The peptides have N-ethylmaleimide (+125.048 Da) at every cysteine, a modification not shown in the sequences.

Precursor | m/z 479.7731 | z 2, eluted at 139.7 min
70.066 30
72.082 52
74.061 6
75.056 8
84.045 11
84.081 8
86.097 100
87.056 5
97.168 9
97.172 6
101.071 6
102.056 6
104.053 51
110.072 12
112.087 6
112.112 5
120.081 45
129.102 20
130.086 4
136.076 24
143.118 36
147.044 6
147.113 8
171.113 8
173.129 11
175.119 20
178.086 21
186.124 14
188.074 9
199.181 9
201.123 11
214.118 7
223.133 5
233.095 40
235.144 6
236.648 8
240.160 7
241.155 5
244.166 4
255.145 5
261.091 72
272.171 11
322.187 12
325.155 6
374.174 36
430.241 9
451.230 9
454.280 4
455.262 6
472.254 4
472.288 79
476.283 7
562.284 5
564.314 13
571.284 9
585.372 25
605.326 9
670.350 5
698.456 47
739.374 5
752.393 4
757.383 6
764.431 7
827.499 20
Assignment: MELLPSIR
Certainty: 99%
Competing matches: -
Elemental formula: C42H75N11O12S | Theoretical neutral mass: 957.5317 Da | Mass error: -0.1 ppm | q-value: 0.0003
Peak annotations:
imm(P): 70.066
imm(E-H2O): 84.045
imm(L/I): 86.097
imm(E): 102.056
imm(M): 104.053
imm(R-NH3): 112.087
int. SI-CO: 173.129
y1: 175.119
int. SI: 201.123
a2: 233.095
y4 2+: 236.648
b2: 261.091
b3: 374.174
y4-H2O: 454.280
y4-NH3: 455.262
y4: 472.288
y5: 585.372
y6: 698.456
y7: 827.499

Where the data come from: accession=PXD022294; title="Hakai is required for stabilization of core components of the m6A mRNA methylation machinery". The sample analysed here came from Drosophila melanogaster. The sample: strain: S2R+; material: cells; genotype: control knockdown (lacZ dsRNA). The digesting enzyme was trypsin. The mass spectrometer used was Q Exactive Plus, with HCD as the fragmentation method.